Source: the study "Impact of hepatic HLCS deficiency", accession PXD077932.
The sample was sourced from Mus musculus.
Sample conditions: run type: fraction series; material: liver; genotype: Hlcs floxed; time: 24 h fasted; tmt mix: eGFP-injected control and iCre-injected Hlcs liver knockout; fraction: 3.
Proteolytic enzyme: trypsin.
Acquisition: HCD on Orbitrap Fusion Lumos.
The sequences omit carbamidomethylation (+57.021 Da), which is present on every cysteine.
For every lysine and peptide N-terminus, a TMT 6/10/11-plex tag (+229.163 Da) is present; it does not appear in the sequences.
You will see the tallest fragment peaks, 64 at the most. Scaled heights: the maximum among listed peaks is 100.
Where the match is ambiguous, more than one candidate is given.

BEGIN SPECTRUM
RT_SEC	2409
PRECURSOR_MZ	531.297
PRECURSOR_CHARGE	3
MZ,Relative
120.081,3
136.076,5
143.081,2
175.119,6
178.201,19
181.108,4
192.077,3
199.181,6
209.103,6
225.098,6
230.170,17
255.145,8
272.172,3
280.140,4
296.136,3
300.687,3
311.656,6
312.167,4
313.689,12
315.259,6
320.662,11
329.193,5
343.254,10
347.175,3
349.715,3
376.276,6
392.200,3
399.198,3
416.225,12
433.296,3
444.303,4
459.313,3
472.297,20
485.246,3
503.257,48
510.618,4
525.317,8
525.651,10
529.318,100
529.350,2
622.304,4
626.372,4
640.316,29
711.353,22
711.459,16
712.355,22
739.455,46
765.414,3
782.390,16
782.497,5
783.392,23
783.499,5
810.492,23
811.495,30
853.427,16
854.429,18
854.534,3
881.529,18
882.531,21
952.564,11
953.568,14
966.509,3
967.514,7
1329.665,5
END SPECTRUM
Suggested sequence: LEGPLAAAHSSGPR
How sure: very strong
Calculated monoisotopic mass: 1590.8681 Da
Explained intensity: 67%
Cleavages seen: 13 of 13
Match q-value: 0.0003
Species: Mus musculus
Peak labels: int. AA at 143.08; y1 at 175.12; int. AH-CO at 181.11; int. AH at 209.10; int. HS at 225.10; whole tag at 230.17; y2-NH3 at 255.15; y2 at 272.17; int. AAH at 280.14; int. AHS at 296.14; y6-H2O++ at 311.66; y3-NH3 at 312.17; a1 at 315.26; y6++ at 320.66; y3 at 329.19; b1 at 343.25; y7-H2O++ at 347.18; y4-NH3 at 399.20; y4 at 416.23; a2 at 444.30; b2 at 472.30; y5-H2O at 485.25; y5 at 503.26; b3 at 529.32; y6-H2O at 622.30; b4 at 626.37; y6 at 640.32; y7 at 711.35; a5 at 711.46; b5 at 739.46; y8 at 782.39; a6 at 782.50; b6 at 810.49; y9 at 853.43; b7 at 881.53; b8 at 952.56; y10 at 966.51